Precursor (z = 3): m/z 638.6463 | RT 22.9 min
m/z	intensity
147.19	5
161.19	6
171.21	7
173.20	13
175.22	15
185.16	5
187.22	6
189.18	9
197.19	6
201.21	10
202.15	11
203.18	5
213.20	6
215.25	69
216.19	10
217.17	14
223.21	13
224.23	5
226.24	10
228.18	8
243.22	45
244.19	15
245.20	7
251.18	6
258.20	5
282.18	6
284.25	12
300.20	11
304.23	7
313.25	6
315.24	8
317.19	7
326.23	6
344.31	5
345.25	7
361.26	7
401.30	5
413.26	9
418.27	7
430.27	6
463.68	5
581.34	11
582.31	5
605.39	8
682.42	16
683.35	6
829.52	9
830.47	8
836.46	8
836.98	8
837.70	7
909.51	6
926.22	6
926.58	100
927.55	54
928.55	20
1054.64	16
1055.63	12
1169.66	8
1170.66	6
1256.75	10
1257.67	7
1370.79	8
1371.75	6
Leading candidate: IETSLNSDKPFTYNER (99%)
Modifications: none
Molecular formula: C83H128N22O30
Theoretical neutral mass: 1912.9167 Da
Share of listed intensity explained: 60%
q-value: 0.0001
Order not shown by the fragments: I1-E2, S4-L5
Matched peaks: 175.22 y1, 215.25 a2, 226.24 b2-NH3, 243.22 b2, 304.23 y2, 326.23 b3-H2O, 344.31 b3, 401.30 y3-NH3, 413.26 b4-H2O, 418.27 y3, 581.34 y4, 582.31 y4 13C, 682.42 y5, 683.35 y5 13C, 829.52 y6, 836.46 y14 2+, 909.51 y7-NH3, 926.58 y7, 927.55 y7 13C, 1054.64 y8, 1055.63 y8 13C, 1169.66 y9, 1170.66 y9 13C, 1256.75 y10, 1257.67 y10 13C, 1370.79 y11, 1371.75 y11 13C

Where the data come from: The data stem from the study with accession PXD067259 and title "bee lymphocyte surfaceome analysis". Organism: Apis mellifera. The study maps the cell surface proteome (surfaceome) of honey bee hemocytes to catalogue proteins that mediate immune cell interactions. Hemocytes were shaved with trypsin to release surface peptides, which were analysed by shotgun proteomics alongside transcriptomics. Proteolytic enzyme: trypsin. Mass spectrometer Orbitrap Exploris 240, fragmentation HCD. Fragment tolerance: 0.5 m/z.